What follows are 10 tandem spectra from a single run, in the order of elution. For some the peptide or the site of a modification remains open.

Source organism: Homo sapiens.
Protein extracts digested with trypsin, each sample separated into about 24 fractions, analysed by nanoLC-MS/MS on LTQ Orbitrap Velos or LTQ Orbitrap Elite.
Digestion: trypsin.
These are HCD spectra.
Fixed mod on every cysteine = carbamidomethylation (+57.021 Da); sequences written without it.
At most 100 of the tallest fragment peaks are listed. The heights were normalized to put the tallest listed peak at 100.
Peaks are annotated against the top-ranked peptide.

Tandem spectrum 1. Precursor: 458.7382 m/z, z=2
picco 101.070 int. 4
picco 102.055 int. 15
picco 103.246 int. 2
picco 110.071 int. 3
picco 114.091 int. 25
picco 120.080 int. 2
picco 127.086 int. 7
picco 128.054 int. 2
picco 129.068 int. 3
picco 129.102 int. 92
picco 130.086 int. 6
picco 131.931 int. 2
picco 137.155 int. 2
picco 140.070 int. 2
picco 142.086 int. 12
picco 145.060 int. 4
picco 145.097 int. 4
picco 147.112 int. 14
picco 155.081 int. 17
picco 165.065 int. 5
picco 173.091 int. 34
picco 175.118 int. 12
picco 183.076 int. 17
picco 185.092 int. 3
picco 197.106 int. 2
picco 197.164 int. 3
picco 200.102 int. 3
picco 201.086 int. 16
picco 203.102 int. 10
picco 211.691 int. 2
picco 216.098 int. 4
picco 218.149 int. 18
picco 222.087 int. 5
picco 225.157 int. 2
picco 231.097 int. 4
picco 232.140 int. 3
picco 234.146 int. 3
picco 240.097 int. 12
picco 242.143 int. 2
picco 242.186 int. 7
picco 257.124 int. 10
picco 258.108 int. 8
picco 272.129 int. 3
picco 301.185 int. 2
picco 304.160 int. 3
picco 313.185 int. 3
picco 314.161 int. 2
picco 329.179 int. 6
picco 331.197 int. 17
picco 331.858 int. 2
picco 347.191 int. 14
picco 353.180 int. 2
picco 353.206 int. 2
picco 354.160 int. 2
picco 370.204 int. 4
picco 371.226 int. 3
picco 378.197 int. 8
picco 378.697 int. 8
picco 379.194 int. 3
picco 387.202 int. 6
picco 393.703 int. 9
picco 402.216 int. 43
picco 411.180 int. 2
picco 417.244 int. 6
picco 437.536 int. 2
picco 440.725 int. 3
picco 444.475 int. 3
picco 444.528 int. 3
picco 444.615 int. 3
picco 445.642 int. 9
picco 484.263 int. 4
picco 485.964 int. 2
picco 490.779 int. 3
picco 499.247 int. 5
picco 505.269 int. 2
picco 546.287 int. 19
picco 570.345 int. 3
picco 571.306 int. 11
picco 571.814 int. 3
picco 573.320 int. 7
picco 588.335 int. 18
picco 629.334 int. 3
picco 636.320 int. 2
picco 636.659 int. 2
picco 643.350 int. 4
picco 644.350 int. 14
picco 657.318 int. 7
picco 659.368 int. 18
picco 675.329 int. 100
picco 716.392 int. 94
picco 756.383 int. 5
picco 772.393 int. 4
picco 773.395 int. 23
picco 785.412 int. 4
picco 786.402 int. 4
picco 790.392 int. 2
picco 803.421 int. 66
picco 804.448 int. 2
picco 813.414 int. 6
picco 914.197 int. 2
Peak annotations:
147.112: y1
218.149: y2
347.191: y3
588.335: y5
659.368: y6
716.392: y7
803.421: y8
402.216: y8 2+
201.086: b2
258.108: b3
129.102: y1-H2O
130.086: y1-NH3
329.179: y3-H2O
571.306: y5-NH3
785.412: y8-H2O
786.402: y8-NH3
393.703: y8-NH3 2+
183.076: b2-H2O
240.097: b3-H2O
173.091: a2
145.060: SG internal
200.102: AQ internal
216.098: SGA internal
257.124: GAQ internal
313.185: AQL internal
370.204: GAQL internal
101.070: imm Q
102.055: imm E
Suggested sequence: [+42.0106]-ASGAQLEAK
Match confidence: very high, 99%
Observed mass: 915.462 Da | Stretches of unproven order: Q5-L6

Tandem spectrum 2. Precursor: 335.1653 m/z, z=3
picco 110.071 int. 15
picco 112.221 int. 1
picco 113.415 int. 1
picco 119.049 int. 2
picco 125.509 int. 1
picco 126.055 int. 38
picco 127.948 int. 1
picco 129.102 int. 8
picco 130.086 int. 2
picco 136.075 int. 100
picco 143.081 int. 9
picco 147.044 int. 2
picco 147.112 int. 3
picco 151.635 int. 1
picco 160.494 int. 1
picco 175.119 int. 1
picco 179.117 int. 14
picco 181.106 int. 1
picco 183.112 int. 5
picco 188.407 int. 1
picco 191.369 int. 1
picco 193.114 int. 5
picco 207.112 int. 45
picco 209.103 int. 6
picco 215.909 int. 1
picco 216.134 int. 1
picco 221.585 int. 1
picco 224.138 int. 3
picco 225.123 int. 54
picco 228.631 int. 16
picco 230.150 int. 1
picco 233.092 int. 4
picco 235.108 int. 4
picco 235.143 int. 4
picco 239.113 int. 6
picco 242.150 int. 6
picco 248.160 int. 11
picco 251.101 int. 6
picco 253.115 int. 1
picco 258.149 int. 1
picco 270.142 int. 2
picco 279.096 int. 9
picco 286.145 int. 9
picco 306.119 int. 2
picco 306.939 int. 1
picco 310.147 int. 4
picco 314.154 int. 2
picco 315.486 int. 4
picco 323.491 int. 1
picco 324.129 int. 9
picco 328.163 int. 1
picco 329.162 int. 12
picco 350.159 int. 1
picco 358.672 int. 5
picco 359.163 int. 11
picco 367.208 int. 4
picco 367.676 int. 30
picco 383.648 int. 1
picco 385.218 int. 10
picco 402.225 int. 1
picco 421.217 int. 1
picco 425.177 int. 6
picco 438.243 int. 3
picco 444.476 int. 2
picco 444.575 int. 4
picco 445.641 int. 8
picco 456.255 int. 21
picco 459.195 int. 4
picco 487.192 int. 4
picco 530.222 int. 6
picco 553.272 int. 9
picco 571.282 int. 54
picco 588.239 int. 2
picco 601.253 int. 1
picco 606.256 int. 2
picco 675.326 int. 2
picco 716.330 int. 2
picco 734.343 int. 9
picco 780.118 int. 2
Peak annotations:
147.112: y1
248.160: y2
385.218: y3
193.114: y3 2+
456.255: y4
228.631: y4 2+
571.282: y5
286.145: y5 2+
734.343: y6
367.676: y6 2+
270.142: b2
129.102: y1-H2O
130.086: y1-NH3
230.150: y2-H2O
367.208: y3-H2O
438.243: y4-H2O
553.272: y5-H2O
716.330: y6-H2O
358.672: y6-H2O 2+
359.163: y6-NH3 2+
253.115: b2-NH3
530.222: b4-H2O
143.081: a1
242.150: a2
329.162: prec-H2O 3+
181.106: AH-CO internal
209.103: AH internal
239.113: HT internal
251.101: YD-CO internal
279.096: YD internal
310.147: AHT internal
324.129: DAH internal
425.177: DAHT internal
487.192: YDAH internal
110.071: imm H
136.075: imm Y
Suggested sequence: [+42.0106]-QVYDAHTK
Match confidence: very high, 99%
Observed mass: 1002.474 Da | Stretches of unproven order: Q1-V2

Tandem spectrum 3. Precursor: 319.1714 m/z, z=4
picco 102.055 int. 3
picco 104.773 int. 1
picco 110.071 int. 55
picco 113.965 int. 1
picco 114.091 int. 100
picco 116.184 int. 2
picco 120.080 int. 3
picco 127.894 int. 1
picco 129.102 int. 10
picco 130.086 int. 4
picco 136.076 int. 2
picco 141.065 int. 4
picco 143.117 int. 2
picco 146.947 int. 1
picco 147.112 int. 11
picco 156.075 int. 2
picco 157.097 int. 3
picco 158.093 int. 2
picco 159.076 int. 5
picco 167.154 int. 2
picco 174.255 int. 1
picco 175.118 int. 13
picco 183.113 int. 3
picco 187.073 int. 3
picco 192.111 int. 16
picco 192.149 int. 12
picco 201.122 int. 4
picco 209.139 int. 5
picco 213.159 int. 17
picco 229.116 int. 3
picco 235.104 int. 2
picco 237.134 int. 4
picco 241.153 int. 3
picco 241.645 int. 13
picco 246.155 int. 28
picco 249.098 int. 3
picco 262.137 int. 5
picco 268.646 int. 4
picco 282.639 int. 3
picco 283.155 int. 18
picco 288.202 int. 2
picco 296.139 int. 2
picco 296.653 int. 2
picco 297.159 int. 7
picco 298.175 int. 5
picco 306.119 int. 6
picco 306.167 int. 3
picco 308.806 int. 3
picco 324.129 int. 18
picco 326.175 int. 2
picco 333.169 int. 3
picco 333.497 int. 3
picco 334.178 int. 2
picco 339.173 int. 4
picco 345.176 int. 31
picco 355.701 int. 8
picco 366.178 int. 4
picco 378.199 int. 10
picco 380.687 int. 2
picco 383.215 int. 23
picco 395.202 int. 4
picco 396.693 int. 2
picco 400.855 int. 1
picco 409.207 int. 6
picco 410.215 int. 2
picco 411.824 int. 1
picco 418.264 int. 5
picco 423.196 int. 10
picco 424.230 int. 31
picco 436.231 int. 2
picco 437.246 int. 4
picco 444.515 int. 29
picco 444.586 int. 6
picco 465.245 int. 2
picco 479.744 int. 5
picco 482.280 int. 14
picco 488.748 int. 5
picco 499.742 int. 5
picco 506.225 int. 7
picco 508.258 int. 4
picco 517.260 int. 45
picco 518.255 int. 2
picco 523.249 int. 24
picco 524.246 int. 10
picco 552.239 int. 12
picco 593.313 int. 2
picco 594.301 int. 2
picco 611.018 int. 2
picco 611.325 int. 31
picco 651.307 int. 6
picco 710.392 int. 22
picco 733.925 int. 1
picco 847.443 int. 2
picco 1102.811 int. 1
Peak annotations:
175.118: y1
246.155: y2
383.215: y3
192.111: y3 2+
482.280: y4
241.645: y4 2+
611.325: y5
306.167: y5 2+
710.392: y6
355.701: y6 2+
847.443: y7
424.230: y7 2+
283.155: y7 3+
488.748: y8 2+
517.260: y9 2+
345.176: y9 3+
378.199: y10 3+
241.153: b2
298.175: b3
282.639: b5 2+
396.693: b7 2+
158.093: y1-NH3
593.313: y5-H2O
594.301: y5-NH3
297.159: y5-H2O 2+
479.744: y8-H2O 2+
508.258: y9-H2O 2+
409.207: b4-H2O
114.091: a1
213.159: a2
129.102: VG-CO internal
157.097: VG internal
201.122: VE-CO internal
209.139: HV-CO internal
229.116: VE internal
237.134: HV internal
306.119: GEH-H2O internal
324.129: GEH internal
366.178: EHV internal
423.196: VGEH internal
465.245: HVEV internal
102.055: imm E
110.071: imm H
Suggested sequence: [+42.0106]-VVGEHVEVHAR
Match confidence: very high, 99%
Observed mass: 1272.656 Da | Stretches of unproven order: none

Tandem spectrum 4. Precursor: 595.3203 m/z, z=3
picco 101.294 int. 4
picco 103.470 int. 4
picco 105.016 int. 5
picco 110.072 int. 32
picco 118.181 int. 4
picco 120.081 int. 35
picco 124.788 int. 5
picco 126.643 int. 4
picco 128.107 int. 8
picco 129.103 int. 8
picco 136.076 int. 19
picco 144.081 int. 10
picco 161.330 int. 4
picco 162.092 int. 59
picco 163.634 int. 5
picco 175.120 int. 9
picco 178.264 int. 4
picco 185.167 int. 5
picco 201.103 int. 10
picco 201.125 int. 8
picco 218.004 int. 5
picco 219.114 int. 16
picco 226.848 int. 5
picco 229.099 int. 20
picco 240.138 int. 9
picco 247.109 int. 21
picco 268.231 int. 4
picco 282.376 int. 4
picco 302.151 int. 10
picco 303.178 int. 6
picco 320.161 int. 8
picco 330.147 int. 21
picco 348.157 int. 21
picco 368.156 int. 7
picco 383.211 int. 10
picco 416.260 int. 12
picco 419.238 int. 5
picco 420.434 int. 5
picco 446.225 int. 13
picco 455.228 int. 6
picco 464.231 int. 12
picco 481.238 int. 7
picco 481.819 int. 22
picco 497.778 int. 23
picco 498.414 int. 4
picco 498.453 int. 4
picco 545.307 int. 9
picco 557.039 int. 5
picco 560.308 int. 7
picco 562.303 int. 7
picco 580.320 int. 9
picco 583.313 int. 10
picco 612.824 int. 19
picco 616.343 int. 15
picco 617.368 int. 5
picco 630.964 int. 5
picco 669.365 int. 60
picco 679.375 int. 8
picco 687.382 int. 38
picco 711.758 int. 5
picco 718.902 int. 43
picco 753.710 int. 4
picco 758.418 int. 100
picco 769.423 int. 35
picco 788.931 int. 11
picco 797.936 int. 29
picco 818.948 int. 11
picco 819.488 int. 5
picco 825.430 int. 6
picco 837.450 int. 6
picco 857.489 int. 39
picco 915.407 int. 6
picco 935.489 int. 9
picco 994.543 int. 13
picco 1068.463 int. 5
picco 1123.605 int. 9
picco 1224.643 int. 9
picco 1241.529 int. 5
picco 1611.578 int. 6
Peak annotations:
175.120: y1
303.178: y3
416.260: y4
545.307: y5
616.343: y6
687.382: y7
758.418: y8
857.489: y9
994.543: y10
497.778: y10 2+
562.303: y11 2+
1224.643: y12
612.824: y12 2+
669.365: y13 2+
718.902: y14 2+
769.423: y15 2+
797.936: y16 2+
247.109: b2
348.157: b3
560.308: b5
464.231: b8 2+
788.931: y16-H2O 2+
229.099: b2-H2O
330.147: b3-H2O
455.228: b8-H2O 2+
162.092: a1
219.114: a2
320.161: a3
201.125: TV internal
368.156: TEH internal
110.072: imm H
120.081: imm F
Suggested sequence: [+42.0106]-FGTVLTEHVAAAELGAR
Match confidence: very high, 99%
Observed mass: 1782.939 Da | Stretches of unproven order: G15-A16

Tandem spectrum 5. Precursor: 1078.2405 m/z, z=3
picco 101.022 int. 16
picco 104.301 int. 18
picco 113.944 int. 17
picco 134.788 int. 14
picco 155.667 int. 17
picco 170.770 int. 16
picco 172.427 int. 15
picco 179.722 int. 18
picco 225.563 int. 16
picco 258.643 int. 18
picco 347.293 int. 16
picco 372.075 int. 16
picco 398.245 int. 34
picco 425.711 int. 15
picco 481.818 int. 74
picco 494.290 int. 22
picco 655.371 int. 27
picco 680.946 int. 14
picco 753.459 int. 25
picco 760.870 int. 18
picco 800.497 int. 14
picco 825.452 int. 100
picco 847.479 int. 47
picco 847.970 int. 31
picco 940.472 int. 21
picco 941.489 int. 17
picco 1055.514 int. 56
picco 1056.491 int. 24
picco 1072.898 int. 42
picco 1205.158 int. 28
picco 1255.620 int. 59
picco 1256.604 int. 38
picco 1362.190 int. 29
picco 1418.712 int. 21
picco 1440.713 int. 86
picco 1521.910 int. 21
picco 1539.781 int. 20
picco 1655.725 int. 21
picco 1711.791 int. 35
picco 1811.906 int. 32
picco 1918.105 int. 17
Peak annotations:
494.290: y4
825.452: y7
940.472: y8
1055.514: y9
1255.620: y11
1440.713: y13
1539.781: y14
1711.791: y16
398.245: b3
753.459: b6
655.371: b11 2+
1521.910: b13
847.479: b15 2+
Suggested sequence: [+42.0106]-KNIILEEGKEILVGDVGQTVDDPYATFVK
Match confidence: high, 90%
Observed mass: 3231.700 Da | Stretches of unproven order: K1-I3, I4-E6, E7-I11, L12-V13, G14-D15, G17-Q18, T19-V20, P23-A25, T26-K29

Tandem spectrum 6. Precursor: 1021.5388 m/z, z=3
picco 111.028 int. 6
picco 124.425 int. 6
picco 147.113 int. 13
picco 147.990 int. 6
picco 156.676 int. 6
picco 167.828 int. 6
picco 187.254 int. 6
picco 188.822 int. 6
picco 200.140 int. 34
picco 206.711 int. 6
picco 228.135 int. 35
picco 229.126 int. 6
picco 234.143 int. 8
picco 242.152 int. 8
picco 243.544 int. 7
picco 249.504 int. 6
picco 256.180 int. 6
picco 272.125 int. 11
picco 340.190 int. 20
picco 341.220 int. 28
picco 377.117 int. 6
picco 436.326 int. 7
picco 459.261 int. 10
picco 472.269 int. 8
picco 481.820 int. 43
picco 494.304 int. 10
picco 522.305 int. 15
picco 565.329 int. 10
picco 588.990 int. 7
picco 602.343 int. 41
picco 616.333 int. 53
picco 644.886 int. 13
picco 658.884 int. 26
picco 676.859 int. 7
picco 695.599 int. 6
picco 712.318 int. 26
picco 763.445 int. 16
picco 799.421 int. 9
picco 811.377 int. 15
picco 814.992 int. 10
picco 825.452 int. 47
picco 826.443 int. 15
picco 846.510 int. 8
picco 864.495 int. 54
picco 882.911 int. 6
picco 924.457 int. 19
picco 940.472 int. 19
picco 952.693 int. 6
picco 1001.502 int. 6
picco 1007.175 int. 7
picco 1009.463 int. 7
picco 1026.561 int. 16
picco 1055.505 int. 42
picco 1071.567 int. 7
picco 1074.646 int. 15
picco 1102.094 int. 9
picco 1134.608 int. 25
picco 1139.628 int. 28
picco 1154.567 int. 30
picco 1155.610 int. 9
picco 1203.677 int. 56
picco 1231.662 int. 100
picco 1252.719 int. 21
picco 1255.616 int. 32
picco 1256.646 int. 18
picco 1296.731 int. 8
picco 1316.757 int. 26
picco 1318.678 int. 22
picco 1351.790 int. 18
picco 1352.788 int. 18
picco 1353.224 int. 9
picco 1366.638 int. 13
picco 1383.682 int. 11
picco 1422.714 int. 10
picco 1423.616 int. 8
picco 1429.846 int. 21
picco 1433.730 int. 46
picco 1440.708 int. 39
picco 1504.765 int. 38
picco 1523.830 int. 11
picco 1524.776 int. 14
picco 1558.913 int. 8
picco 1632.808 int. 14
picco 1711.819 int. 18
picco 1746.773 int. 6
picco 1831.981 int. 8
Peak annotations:
147.113: y1
234.143: y2
712.318: y6
811.377: y7
924.457: y8
1134.608: y10
1231.662: y11
616.333: y11 2+
1318.678: y12
1433.730: y13
1504.765: y14
1632.808: y15
522.305: b5
763.445: b7
864.495: b8
1074.646: b10
1203.677: b11
602.343: b11 2+
1316.757: b12
658.884: b12 2+
1429.846: b13
472.269: b9-H2O 2+
242.152: LQ internal
340.190: PIE internal
Suggested sequence: ALSHILQTPIEIIQADSPPIIVGEEYSK picked at isotope +1
Match confidence: low, 45%
Alternatives: NIILEEGKEILVGDVGQTVDDPYATFVK [very low, 30%]; ALSHILQTPIEIIQ[+0.9840]ADSPPIIVGEEYSK [very low, 15%]
Observed mass: 3061.595 Da (M+1 peak)

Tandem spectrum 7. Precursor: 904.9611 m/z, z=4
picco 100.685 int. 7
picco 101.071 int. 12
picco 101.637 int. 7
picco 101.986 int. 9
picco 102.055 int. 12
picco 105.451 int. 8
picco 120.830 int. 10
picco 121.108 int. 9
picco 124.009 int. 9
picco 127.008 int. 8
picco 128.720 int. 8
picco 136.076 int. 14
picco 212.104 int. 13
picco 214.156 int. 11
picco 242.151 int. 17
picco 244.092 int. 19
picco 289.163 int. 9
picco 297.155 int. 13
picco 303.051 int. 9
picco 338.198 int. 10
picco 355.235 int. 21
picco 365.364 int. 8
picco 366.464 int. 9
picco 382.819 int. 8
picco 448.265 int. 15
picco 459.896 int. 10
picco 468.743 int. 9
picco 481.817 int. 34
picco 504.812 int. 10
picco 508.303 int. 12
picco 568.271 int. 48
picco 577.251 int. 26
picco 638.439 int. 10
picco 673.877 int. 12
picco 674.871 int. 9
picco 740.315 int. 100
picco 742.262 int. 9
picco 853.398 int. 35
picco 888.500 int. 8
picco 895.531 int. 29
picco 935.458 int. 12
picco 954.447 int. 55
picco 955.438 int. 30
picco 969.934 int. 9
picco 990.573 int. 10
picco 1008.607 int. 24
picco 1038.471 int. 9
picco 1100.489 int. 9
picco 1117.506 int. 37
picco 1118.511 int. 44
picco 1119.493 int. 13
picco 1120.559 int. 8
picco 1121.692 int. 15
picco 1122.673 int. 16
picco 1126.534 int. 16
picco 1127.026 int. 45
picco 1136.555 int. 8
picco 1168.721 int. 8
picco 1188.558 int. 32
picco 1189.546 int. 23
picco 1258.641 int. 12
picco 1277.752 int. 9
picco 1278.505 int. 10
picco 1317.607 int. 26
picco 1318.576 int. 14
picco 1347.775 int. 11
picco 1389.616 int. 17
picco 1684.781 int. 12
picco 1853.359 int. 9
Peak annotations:
289.163: y2
577.251: y4
740.315: y5
853.398: y6
954.447: y7
1117.506: y8
1188.558: y9
1317.607: y10
1684.781: y14
1126.534: y19 2+
242.151: b2
355.235: b3
895.531: b8
1008.607: b9
1121.692: b10
1100.489: y8-NH3
955.438: y16-H2O 2+
1347.775: b12-NH3
101.071: a1
214.156: a2
212.104: PN internal
244.092: NE internal
297.155: PAQ internal
568.271: PNIQD internal
102.055: imm E
136.076: imm Y
1118.511: y8 isotope
1127.026: y19 2+ isotope
Suggested sequence: QILLGIQELLNEPNIQDPAQAEAYTIYCQNR picked at isotope +1
Match confidence: moderate, 65%
Alternatives: QILLGIQELLNEPN[+0.9840]IQDPAQAEAYTIYCQNR [very low, 10%]; QILLGIQELLNEPNIQ[+0.9840]DPAQAEAYTIYCQNR [very low, 5%]
Observed mass: 3615.815 Da (M+1 peak)

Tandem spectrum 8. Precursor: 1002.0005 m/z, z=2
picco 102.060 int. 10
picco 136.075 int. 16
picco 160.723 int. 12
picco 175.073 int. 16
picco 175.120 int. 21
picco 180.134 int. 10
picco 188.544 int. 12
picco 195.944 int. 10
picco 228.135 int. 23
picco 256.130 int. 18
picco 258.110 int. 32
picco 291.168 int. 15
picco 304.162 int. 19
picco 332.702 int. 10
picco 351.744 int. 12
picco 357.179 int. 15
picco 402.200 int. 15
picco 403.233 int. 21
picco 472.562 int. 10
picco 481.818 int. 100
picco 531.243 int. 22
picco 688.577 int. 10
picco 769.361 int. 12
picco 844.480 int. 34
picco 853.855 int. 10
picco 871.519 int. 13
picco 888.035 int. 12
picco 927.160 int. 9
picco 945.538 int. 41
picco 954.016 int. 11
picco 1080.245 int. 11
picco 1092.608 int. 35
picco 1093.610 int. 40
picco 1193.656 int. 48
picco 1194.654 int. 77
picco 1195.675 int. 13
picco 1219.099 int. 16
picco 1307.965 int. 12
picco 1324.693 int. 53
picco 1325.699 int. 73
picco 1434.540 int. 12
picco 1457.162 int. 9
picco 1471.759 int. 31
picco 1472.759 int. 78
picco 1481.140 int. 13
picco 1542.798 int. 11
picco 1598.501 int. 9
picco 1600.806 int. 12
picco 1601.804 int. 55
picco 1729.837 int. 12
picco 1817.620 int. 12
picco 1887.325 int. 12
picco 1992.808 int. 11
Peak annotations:
175.120: y1
304.162: y2
403.233: y3
945.538: y8
1092.608: y9
1193.656: y10
1324.693: y11
1471.759: y12
1600.806: y13
175.073: b2
402.200: b4
531.243: b5
256.130: b3-H2O
357.179: VQE internal
1093.610: y9 isotope
1194.654: y10 isotope
1325.699: y11 isotope
1472.759: y12 isotope
1601.804: y13 isotope
Suggested sequence: SSVQEFMTFTSQLIVER picked at isotope +1
Match confidence: high, 90%
Observed mass: 2001.986 Da (M+1 peak) | Stretches of unproven order: V3-Q4, T10-I14

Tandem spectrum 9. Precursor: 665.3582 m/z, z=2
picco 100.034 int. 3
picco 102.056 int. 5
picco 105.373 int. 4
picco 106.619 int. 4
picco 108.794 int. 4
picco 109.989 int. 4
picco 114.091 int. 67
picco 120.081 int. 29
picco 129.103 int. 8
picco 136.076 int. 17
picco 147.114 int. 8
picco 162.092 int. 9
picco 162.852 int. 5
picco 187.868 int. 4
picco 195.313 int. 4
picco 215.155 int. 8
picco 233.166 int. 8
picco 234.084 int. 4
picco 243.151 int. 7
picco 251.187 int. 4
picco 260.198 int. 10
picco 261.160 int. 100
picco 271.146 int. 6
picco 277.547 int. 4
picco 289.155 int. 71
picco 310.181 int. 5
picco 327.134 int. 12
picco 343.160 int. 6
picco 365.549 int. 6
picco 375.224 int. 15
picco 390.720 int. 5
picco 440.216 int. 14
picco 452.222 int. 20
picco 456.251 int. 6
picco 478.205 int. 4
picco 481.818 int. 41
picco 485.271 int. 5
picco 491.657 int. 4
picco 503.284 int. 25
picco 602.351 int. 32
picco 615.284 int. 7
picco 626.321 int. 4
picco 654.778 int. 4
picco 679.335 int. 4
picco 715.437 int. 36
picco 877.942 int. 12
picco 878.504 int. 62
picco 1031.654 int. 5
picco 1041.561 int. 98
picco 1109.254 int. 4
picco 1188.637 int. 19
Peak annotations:
147.114: y1
260.198: y2
375.224: y3
503.284: y4
602.351: y5
715.437: y6
878.504: y7
1041.561: y8
1188.637: y9
289.155: b2
452.222: b3
615.284: b4
129.103: y1-H2O
485.271: y4-H2O
271.146: b2-H2O
114.091: a1
261.160: a2
327.134: YY internal
343.160: VQD internal
440.216: YYL internal
456.251: LVQD internal
120.081: imm F
136.076: imm Y
Suggested sequence: [+42.0106]-VFYYLVQDLK
Match confidence: very high, 99%
Observed mass: 1328.702 Da | Stretches of unproven order: none

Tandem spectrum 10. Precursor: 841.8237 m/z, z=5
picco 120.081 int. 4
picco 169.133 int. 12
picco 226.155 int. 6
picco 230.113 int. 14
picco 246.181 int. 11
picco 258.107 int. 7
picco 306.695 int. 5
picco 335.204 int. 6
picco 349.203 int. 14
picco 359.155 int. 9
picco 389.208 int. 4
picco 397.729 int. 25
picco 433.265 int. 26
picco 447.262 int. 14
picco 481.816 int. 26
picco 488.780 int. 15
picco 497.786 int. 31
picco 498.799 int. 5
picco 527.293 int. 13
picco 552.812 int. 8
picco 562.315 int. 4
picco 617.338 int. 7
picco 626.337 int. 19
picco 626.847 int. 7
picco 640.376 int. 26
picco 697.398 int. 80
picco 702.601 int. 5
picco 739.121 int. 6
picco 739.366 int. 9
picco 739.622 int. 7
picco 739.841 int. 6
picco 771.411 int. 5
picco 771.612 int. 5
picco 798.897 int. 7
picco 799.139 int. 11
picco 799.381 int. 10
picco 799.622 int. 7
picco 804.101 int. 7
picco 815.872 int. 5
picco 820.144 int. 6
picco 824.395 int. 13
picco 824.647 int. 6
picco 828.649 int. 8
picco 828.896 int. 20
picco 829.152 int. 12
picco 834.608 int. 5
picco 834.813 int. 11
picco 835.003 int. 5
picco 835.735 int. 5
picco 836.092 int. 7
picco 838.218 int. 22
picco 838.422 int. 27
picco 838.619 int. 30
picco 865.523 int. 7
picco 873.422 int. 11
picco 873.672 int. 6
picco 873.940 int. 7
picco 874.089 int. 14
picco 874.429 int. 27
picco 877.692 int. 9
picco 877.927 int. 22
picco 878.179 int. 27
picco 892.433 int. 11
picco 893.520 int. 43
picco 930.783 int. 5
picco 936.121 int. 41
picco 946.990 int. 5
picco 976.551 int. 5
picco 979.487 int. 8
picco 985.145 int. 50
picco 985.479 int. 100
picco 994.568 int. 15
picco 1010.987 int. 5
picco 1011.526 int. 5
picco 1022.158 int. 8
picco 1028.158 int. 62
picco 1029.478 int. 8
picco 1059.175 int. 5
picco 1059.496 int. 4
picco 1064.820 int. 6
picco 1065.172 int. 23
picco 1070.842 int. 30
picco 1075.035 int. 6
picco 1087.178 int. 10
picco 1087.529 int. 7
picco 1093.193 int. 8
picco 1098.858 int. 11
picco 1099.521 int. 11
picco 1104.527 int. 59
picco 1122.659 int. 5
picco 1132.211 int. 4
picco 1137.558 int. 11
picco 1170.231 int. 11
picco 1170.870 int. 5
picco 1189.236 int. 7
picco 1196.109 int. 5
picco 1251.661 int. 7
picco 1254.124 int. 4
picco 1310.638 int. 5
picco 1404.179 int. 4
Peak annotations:
246.181: y2
1010.987: y17 2+
1075.035: y18 2+
1196.109: y20 2+
1310.638: y22 2+
874.089: y22 3+
936.121: y23 3+
985.145: y24 3+
1028.158: y25 3+
1070.842: y26 3+
1104.527: y27 3+
1137.558: y28 3+
527.293: b4
640.376: b5
697.398: b6
349.203: b6 2+
397.729: b7 2+
893.520: b8
447.262: b8 2+
994.568: b9
497.786: b9 2+
1251.661: b11
626.337: b11 2+
976.551: b9-H2O
488.780: b9-H2O 2+
552.812: b10-H2O 2+
617.338: b11-H2O 2+
865.523: a8
838.218: prec-NH3 5+
230.113: TQ internal
258.107: EQ internal
359.155: TQE internal
120.081: imm F
838.422: prec-NH3 5+ isotope
838.619: prec-NH3 5+ 2nd isotope
874.429: y22 3+ isotope
985.479: y24 3+ isotope
Suggested sequence: LREQLGPVTQEFWDNLEKETEGLRQEMSKDLEEVK picked at isotope +1
Match confidence: moderate, 80%
Alternatives: LREQLGPVTQEFWDN[+0.9840]LEKETEGLRQEMSKDLEEVK [very low, 10%]
Observed mass: 4204.082 Da (M+1 peak)